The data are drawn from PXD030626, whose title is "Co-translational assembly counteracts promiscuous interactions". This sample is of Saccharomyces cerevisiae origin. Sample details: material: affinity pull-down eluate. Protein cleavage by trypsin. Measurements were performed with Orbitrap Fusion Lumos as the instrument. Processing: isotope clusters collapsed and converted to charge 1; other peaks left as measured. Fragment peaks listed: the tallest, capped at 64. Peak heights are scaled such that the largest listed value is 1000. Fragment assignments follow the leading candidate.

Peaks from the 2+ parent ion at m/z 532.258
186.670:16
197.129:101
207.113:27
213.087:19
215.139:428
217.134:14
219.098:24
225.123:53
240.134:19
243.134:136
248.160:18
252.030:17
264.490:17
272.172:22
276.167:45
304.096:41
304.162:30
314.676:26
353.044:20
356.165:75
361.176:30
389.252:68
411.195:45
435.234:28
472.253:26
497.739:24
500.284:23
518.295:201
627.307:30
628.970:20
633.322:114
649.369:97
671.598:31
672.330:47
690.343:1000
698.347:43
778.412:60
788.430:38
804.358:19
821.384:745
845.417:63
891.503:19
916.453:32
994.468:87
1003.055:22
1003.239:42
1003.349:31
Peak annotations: {"276.167": "y2", "389.252": "y3", "518.295": "y4", "633.322": "y5", "690.343": "y6", "821.384": "y7", "411.195": "y7(2+)", "243.134": "b2", "500.284": "y4-H2O", "672.330": "y6-H2O", "804.358": "y7-NH3", "916.453": "y8-H2O", "225.123": "b2-H2O", "356.165": "b3-H2O", "215.139": "a2", "304.096": "int MGD"}
Peptide: ELMGDELTR
Conf.: 0.99
Modified residues: none
Chemical formula: C43H74N12O17S
Calculated monoisotopic mass: 1062.5016 Da
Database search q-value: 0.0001
Source protein: 26S proteasome regulatory subunit RPN6 (RPN6, Q12377)
Taxon: Saccharomyces cerevisiae